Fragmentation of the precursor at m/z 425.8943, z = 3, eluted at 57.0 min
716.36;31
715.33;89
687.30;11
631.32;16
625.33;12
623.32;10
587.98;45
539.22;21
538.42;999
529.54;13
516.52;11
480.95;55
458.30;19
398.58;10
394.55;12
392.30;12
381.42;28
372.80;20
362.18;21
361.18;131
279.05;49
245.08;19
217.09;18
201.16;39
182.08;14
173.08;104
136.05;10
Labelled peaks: 361.18 y2+ +WR, 480.95 y8++, 538.42 y9++ +D, 587.98 y10++ +V, 201.16 b2+ +TV, 173.08 a2+, 362.18 y2+ 13C
Possible sequences:
1. TVDGVSLKDWR (very strong)
PTMs: none
Chemical formula: C56H90N16O18
Mass error: -0.6 ppm
Backbone bonds with an ion: 4 of 10
Observed mass: 1274.661 Da
Residues the ladder does not order: G4-D9, W10-R11

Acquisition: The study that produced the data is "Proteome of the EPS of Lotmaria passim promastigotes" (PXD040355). The sample: organism: Lotmaria passim; material: extracellular polymeric substances with extracellular vesicles from promastigotes; time: late-log phase; extract: 100,000 x g ultracentrifugation pellet, in-gel trypsin digest. The peptides come from proteins digested with trypsin. Spectra were recorded on LTQ Orbitrap Velos using CID fragmentation. Low-resolution MS/MS; allow 0.5 m/z on fragment masses.